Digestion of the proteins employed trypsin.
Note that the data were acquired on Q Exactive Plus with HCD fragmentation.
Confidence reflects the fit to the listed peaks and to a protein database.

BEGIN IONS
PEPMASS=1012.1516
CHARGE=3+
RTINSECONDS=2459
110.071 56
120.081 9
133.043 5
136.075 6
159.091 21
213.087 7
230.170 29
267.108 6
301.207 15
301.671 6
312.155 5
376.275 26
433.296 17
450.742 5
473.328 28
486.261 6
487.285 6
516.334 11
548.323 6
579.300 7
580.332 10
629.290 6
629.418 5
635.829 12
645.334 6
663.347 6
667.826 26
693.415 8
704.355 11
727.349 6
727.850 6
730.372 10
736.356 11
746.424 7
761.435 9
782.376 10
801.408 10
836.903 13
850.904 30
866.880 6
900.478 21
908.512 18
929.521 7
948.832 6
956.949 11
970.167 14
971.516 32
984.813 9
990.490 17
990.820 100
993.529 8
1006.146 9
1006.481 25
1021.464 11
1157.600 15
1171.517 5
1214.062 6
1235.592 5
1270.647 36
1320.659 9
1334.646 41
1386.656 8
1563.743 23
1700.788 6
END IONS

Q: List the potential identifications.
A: (+229.16)-AWNEAVAWYNEHPDEGNEIM(+15.99)GK(+229.16) [0.99]

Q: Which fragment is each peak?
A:
110.071,immonium H
136.075,immonium Y
159.091,immonium W
213.087,internal-PD
230.170,intact tag
267.108,internal-EH
301.207,b(1)
376.275,y(1)
433.296,y(2)
487.285,b(2)
516.334,y(3)-CH4SO
580.332,y(3)
629.418,y(4)-CH4SO
635.829,y(10)-CH4SO++
667.826,y(10)++
693.415,y(4)
704.355,y(11)-CH4SO++
727.349,y(11)-H2O++
727.850,y(11)-NH3++
730.372,b(4)
736.356,y(11)++
801.408,b(5)
850.904,b(12)++
900.478,b(6)
929.521,y(7)-CH4SO
956.949,b(14)++
971.516,b(7)
990.820,parent-CH4SO+++
993.529,y(7)
1006.146,parent-H2O+++
1006.481,parent-NH3+++
1021.464,b(15)++
1157.600,b(8)
1171.517,b(18)++
1270.647,y(10)-CH4SO
1320.659,b(9)
1334.646,y(10)
1563.743,b(11)
1700.788,b(12)